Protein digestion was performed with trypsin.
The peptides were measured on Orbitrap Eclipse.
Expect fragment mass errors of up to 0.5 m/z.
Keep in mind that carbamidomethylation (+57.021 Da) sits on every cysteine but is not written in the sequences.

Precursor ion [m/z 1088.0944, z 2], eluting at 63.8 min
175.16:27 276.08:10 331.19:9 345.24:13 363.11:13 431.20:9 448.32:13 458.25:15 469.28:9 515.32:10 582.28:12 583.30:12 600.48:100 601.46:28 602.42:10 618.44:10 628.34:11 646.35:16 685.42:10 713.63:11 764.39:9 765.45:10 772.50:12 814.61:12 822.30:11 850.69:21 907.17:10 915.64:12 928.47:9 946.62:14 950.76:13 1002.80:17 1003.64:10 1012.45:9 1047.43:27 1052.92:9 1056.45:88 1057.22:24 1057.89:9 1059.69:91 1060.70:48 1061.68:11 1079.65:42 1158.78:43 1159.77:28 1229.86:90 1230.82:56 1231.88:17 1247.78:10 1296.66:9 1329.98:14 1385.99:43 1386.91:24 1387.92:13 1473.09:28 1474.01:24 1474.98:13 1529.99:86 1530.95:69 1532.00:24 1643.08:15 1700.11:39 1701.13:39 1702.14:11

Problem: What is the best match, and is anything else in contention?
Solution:
1) AGM[Oxidation]SLGLGSGVAVGSTTLPTVKR	firm, 99%

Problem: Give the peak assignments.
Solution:
- 175.16: y1
- 600.48: y5
- 713.63: y6
- 814.61: y7
- 915.64: y8
- 1002.80: y9
- 1059.69: y10
- 1158.78: y11
- 1229.86: y12
- 1385.99: y14
- 1473.09: y15
- 1529.99: y16
- 1643.08: y17
- 822.30: y17^2+
- 1700.11: y18
- 850.69: y18^2+
- 907.17: y19^2+
- 950.76: y20^2+
- 1052.92: y22^2+
- 276.08: b3
- 363.11: b4
- 646.35: b7
- 946.62: b11
- 345.24: b4-H2O
- 458.25: b5-H2O
- 515.32: b6-H2O
- 628.34: b7-H2O
- 685.42: b8-H2O
- 772.50: b9-H2O
- 448.32: a5
- 618.44: a7
- 601.46: y5 M+1
- 1003.64: y9 M+1
- 1060.70: y10 M+1
- 1159.77: y11 M+1
- 1230.82: y12 M+1
- 1386.91: y14 M+1
- 1474.01: y15 M+1
- 1530.95: y16 M+1
- 1701.13: y18 M+1

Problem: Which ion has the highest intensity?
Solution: It is y5 at m/z 600.48: the last 5 residues (PTVKR), charge 1+.

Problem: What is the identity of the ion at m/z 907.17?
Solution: The ion observed at m/z 907.17 is y19^2+. It represents the last 19 residues (LGLGSGVAVGSTTLPTVKR), charge 2+.